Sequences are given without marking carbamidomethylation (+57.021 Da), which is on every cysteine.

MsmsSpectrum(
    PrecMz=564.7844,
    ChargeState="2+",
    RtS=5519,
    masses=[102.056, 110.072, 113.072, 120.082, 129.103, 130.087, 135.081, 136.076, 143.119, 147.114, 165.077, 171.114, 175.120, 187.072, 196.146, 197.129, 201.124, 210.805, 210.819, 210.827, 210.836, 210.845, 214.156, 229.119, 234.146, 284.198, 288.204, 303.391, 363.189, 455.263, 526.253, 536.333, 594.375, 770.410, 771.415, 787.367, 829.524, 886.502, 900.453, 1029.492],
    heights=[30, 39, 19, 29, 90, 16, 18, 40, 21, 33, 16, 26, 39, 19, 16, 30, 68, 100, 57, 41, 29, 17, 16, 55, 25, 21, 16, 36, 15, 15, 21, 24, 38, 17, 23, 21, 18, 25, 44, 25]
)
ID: VELNFYESK - 99%
Modified residues: none
Elemental formula: C52H77N11O17
Bond coverage: 7 of 8
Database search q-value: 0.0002
Protein match: MIP05919p (Dmel\CG4884, Q9VAX9)
Position in protein: 100-108
Fragment annotation: 147.114: y1, 234.146: y2, 363.189: y3, 526.253: y4, 787.367: y6, 900.453: y7, 1029.492: y8, 229.119: b2, 129.103: y1-H2O, 130.087: y1-NH3, 201.124: a2, 102.056: Imm-E, 120.082: Imm-F, 136.076: Imm-Y

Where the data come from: Source species: Drosophila melanogaster. Proteolysis: trypsin. Precursor fragmentation: HCD.